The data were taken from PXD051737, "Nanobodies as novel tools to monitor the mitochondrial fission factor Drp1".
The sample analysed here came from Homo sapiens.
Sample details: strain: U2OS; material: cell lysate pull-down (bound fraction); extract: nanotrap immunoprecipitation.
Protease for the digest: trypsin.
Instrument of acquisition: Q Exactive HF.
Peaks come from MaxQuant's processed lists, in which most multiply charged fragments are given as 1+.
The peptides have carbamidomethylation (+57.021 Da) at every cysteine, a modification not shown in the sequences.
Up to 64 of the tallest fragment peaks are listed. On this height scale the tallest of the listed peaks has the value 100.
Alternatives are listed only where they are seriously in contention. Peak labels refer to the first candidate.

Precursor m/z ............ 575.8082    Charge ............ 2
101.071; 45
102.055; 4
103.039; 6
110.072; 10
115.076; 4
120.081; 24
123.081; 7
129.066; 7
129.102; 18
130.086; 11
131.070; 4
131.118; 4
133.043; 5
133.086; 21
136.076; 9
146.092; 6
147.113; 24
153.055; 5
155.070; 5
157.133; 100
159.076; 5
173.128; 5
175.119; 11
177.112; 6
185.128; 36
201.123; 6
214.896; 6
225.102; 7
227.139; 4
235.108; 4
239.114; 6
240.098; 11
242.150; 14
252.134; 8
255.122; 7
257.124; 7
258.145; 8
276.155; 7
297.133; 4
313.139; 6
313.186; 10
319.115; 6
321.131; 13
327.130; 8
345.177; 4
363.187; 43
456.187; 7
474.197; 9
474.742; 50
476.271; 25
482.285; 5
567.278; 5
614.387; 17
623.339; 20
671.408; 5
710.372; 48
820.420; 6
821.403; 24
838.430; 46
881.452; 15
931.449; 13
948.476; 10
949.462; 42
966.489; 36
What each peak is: [(147.113, "y1"), (276.155, "y2"), (363.187, "y3"), (476.271, "y4"), (623.339, "y5"), (710.372, "y6"), (838.430, "y7"), (966.489, "y8"), (185.128, "b2"), (313.186, "b3"), (129.102, "y1-H2O"), (130.086, "y1-NH3"), (258.145, "y2-H2O"), (345.177, "y3-H2O"), (820.420, "y7-H2O"), (821.403, "y7-NH3"), (948.476, "y8-H2O"), (949.462, "y8-NH3"), (474.742, "y8-H2O(2+)"), (157.133, "a2"), (173.128, "internal-LS-CO"), (201.123, "internal-LS"), (235.108, "internal-SF"), (242.150, "internal-LQ"), (257.124, "internal-QQ"), (101.071, "imm Q"), (102.055, "imm E"), (120.081, "imm F")]
First choice: ALQQSFLSEK (almost certain, 99%)
Mods: none; Formula: C51H83N13O17; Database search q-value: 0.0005; From protein: Plectin (PLEC, Q15149); Location: 2627-2636; Species: Homo sapiens; Neutral mass: 1149.602 Da; Peptide ends: one end was not made by the enzyme